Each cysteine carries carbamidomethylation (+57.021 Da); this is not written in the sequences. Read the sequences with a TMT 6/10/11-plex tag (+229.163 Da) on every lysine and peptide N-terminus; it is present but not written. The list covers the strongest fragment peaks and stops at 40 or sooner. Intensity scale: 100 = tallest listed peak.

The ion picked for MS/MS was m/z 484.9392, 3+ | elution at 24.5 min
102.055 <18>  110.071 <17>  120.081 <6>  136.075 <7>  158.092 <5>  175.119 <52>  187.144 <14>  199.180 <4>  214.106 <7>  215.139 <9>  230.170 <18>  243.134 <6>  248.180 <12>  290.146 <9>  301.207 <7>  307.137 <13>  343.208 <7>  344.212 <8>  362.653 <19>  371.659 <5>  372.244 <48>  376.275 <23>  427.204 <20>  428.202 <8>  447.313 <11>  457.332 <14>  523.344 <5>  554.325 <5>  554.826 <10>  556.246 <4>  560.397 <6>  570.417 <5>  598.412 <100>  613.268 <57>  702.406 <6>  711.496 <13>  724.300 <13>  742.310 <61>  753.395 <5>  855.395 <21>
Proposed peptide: AAIIIEGEHDR
Posterior probability: 99%
Other candidates: -
Elemental formula: C60[13C]4H106N17[15N]O20; Calculated monoisotopic mass: 1451.7935 Da; Explained intensity: 81%; Cleavages seen: 9 of 10; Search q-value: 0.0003; Organism: Oceanidesulfovibrio marinus; Precursor neutral mass: 1451.796 Da; Stretches of unproven order: none
Labelled peaks: y1 (175.119); y2 (290.146); y3 (427.204); y3^2+ (214.106); y4 (556.246); y5 (613.268); y5^2+ (307.137); y6 (742.310); y6^2+ (371.659); y7 (855.395); y7^2+ (428.202); b1 (301.207); b2 (372.244); b4 (598.412); b5 (711.496); y1-17 (158.092); y6-18 (724.300); y6-18^2+ (362.653); a3 (457.332); a4 (570.417); IE-28 internal (215.139); IE internal (243.134); imm E (102.055); imm H (110.071); intact tag (230.170)

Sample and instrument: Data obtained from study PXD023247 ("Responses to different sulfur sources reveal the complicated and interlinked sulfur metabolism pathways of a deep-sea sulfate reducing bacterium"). This one is from Oceanidesulfovibrio marinus. Experimental condition: run type: fraction series; strain: CS1; material: cells. Proteins were digested with trypsin. Instrument: Q Exactive Plus, HCD.